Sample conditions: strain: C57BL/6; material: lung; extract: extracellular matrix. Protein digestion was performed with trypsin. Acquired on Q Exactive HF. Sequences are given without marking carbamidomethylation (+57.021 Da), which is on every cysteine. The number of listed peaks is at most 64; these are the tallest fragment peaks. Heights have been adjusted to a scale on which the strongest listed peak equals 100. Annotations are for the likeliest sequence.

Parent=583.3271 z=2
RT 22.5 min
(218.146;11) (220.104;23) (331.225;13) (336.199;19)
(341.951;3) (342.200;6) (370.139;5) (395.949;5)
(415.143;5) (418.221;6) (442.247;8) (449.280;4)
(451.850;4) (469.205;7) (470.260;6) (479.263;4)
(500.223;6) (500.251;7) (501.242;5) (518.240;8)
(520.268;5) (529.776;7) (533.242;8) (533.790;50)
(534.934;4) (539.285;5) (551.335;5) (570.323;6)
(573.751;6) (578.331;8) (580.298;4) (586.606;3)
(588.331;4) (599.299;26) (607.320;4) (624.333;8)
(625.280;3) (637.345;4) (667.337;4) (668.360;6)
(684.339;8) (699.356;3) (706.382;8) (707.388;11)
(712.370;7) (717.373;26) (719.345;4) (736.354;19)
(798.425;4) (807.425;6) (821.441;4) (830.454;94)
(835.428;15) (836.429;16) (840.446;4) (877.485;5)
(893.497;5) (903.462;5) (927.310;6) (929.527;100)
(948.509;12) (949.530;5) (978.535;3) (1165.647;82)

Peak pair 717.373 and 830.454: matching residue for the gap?
The step is 113.081; leucine or isoleucine (L/I) has residue mass 113.084 and matches it.

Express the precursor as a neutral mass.
1164.640 Da, found by subtracting 1.00728 from the m/z and multiplying the difference by 2.

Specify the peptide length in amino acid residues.
The peptide has 10 residues.

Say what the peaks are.
  218.146 y2 +AK
  331.225 y3 +L
  588.331 y5 +QE
  717.373 y6 +E
  830.454 y7 +L
  929.527 y8 +V
  533.790 y9 2+ +H
  336.199 b3 +VHV
  449.280 b4 +L
  578.331 b5 +E
  706.382 b6 +Q
  835.428 b7 +E
  418.221 b7 2+
  948.509 b8 +L
  570.323 y5-H2O
  699.356 y6-H2O
  807.425 a7
  1165.647 prec
  342.200 internal VLE
  470.260 internal VLEQ
  836.429 b7 M+1

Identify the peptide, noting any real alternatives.
VHVLEQELAK
Certainty: 99%

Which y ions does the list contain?
y2, y3, y5, y6, y7, y8 and y9.

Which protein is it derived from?
Ciliary rootlet coiled-coil protein 2 (Crocc2, F6XLV1), residues 1302 to 1311.